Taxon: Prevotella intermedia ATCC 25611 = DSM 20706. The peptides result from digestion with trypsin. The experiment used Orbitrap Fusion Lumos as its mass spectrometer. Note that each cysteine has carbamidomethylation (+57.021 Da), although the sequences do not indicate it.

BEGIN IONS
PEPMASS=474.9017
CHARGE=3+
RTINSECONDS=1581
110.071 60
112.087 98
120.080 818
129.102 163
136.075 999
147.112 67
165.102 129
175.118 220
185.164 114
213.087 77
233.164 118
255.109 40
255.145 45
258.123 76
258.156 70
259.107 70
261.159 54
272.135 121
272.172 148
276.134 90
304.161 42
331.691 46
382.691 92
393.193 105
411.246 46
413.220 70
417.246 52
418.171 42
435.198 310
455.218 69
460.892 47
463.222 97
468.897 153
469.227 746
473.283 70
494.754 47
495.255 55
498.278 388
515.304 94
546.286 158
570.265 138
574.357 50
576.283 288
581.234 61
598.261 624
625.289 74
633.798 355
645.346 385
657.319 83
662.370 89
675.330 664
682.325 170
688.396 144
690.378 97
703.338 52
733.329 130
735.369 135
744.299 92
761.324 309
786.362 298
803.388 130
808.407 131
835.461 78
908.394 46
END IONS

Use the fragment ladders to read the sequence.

Neutral mass 1421.683 Da (precursor m/z 474.9017, 3+).

y series from the C-terminal end, starting value H2O + H+ (19.018):
y1 175.118: +156.100 = R
y2 272.172: +97.054 = P
y4 515.304: +243.132 = possibly D + K, or R + S
y5 662.370: +147.066 = F
Delta (MH+ - last y): 760.32 = an unread stretch

b series (read from the N-terminus; start 1.007, a proton):
b2 272.135: +271.128 = possibly D + R
b3 435.198: +163.063 = Y
b4 598.261: +163.063 = Y
b5 761.324: +163.063 = Y
b6 908.394: +147.070 = F

Partial sequence: [271.128]YYYF[243.132]PR.

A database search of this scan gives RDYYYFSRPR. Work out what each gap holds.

RD accounts for the 271.128 gap (calc. 271.128).
SR accounts for the 243.132 gap (calc. 243.133).
Total: 1421.684 Da calculated, 1421.683 Da from the precursor.

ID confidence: 0.99
Peak identities: {"imm. Y": 136.075, "imm. F": 120.080, "prec-17^3": 469.227, "b4": 598.261, "y4-17": 498.278, "y5-17": 645.346, "y9^2": 633.798, "b3": 435.198, "b5": 761.324, "y8^2": 576.283, "y1": 175.118, "prec-18^3": 468.897, "y2": 272.172, "a4": 570.265, "y6-17": 808.407, "a5": 733.329, "b2": 272.135, "imm. R-17": 112.087, "y4": 515.304, "b5-17": 744.299, "y5": 662.370, "y9-17^2": 625.289, "y4^2": 258.156, "y6^2": 413.220, "b4-17": 581.234, "y7^2 isotope": 495.255, "y7^2": 494.754, "y3-17": 411.246, "b6": 908.394, "y5^2": 331.691, "y2-17": 255.145, "b3-17": 418.171, "b2-17": 255.109}
Probably co-isolated: FQEELER, 2+, precursor 475.73. Ions: b2 276.134, y2 304.161, y3 417.246, y4 546.286, y5 675.330, y6 803.388